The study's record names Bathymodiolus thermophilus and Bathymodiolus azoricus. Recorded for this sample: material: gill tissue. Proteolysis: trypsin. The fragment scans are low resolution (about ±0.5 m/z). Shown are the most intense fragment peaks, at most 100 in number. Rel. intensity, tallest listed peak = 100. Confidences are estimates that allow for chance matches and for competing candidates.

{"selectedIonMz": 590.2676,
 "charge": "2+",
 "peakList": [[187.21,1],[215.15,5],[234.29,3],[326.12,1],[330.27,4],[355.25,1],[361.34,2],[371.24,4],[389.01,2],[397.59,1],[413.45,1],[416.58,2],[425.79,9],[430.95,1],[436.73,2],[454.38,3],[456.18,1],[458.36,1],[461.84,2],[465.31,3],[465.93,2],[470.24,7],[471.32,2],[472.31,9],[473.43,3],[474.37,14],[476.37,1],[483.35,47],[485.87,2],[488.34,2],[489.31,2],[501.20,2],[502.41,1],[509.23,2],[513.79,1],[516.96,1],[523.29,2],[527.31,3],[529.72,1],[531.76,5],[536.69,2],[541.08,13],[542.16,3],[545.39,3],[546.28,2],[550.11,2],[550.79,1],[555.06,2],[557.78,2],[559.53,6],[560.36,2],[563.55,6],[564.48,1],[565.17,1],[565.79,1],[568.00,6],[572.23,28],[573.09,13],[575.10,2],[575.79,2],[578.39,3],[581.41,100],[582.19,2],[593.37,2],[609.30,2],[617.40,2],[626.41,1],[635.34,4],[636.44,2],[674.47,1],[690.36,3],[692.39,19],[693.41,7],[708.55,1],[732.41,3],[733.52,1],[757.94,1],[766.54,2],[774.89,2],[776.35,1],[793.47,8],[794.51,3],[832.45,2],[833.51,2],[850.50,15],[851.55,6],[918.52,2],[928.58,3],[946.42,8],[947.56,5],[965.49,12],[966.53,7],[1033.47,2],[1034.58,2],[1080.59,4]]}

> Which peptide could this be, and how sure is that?
* VDDGTGYTHSK 99%

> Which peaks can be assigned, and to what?
b2 (215.15), y2 (234.29), b3 (330.27), y3 (371.24), y8^2+ (425.79), y4-H2O (454.38), b5-H2O (470.24), b5-H2O isotope (471.32), y4 (472.31), y4 isotope (473.43), y9^2+ (483.35), b6-H2O (527.31), y10^2+ (541.08), b6 (545.39), prec-H2O^2+ (581.41), y5 (635.34), b7-H2O (690.36), y6 (692.39), y6 isotope (693.41), y7 (793.47), y7 isotope (794.51), y8-NH3 (833.51), y8 (850.50), y8 isotope (851.55), b9-H2O (928.58), b9 (946.42), y9 (965.49), y9 isotope (966.53), b10 (1033.47), y10 (1080.59)

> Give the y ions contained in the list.
y2, y3, y4, y5, y6, y7, y8, y9 and y10.

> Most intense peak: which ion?
The signal at m/z 581.41 corresponds to prec-H2O^2+, namely the whole peptide after loss of water.